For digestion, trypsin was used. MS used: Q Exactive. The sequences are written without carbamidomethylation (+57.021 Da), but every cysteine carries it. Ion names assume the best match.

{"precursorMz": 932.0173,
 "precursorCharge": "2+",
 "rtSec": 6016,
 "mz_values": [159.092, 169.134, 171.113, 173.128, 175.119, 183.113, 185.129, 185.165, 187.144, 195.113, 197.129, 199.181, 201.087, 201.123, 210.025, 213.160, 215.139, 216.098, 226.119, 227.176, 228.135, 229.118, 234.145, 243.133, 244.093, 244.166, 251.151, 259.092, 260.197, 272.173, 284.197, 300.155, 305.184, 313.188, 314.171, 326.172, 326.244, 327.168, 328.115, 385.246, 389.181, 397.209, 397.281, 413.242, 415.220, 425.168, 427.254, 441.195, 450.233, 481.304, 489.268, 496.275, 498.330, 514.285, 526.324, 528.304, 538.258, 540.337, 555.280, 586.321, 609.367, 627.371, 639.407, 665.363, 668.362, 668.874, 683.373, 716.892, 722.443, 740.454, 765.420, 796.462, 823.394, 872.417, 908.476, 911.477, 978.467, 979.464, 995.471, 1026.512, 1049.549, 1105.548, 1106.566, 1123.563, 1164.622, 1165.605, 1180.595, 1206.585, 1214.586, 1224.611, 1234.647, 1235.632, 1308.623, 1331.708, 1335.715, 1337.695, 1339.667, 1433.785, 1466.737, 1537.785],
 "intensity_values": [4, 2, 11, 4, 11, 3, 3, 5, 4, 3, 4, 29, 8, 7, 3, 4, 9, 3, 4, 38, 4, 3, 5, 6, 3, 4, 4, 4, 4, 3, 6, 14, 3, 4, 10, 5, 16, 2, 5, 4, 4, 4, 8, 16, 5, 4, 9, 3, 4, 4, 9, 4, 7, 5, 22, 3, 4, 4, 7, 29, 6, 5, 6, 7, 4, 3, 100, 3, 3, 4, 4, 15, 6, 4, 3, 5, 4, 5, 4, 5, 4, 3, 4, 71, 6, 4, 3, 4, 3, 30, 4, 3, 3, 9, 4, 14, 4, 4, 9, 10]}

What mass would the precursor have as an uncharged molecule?
Mass (neutral) 1862.020 Da, computed as (m/z − 1.00728) × 2.

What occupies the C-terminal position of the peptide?
K = lysine.

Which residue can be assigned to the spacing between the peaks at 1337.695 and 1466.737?
Here the gap is 129.042, a match for glutamate (E) with its residue mass of 129.043.

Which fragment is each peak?
y3 +TGK at 305.18, y7 at 765.42, y10 +VCV at 1123.56, y12 +TL at 1337.70, y13 +E at 1466.74, y14 +A at 1537.79, b2 +LL at 227.18, b3 +V at 326.24, b4 +A at 397.28, b5 +E at 526.32, b6 +T at 627.37, b7 +L at 740.45, y10-NH3 at 1106.57, b6-H2O at 609.37, b7-H2O at 722.44, a2 at 199.18, a5 at 498.33, internal LVA at 284.20, internal VAE at 300.16, internal EAL at 314.17, internal LVAE at 413.24, internal AETL at 415.22

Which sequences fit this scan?
LLVAETLVCVFEALTGK
Match confidence: confident
Also possible: -

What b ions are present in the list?
b2, b3, b4, b5, b6 and b7.

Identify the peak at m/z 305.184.
m/z 305.184, ion y3, the last 3 residues (TGK), charge 1+.

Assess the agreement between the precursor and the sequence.
Theory gives m/z 932.0184; the error is then -1.2 ppm.